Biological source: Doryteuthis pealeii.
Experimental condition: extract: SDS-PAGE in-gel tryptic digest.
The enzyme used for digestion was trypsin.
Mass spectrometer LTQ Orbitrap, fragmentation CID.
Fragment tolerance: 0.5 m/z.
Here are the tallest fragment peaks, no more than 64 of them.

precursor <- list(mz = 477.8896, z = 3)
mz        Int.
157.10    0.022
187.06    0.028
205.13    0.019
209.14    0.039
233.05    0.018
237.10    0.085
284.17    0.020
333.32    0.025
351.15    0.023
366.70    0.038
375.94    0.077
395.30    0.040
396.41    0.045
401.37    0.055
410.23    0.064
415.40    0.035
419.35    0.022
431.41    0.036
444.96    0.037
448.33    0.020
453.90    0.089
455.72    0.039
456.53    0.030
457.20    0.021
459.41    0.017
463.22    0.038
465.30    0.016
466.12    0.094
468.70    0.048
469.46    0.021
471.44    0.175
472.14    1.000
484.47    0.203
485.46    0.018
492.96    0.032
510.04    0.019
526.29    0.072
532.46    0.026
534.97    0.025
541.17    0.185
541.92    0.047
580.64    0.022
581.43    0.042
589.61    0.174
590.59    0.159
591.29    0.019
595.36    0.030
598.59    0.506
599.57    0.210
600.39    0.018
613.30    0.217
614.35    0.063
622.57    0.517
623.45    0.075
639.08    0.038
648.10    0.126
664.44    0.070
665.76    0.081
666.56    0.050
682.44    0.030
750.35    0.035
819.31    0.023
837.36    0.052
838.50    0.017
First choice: HVNPFSHSMYGR - 99%
Modifications: none; Chemical formula: C63H90N20O17S; Theoretical neutral mass: 1430.6514 Da; Matched intensity: 51%; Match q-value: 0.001; Protein match: Reflectin-like protein A2 (D3UA44); Location: 163-174; Precursor neutral mass: 1430.647 Da; Stretches of unproven order: Y10-R12
Marked peaks: 209.14: a(2), 237.10: b(2), 351.15: b(3), 395.30: y(3), 419.35: y(7)++, 453.90: b(8)++, 472.14: prec-H2O+++, 492.96: y(8)++, 526.29: y(4), 541.17: y(9)++, 589.61: y(10)-H2O++ or y(10)-NH3++, 598.59: y(10)++, 613.30: y(5), 614.35: y(5) M+1, 648.10: y(11)++, 682.44: b(6), 750.35: y(6), 837.36: y(7), 838.50: y(7) M+1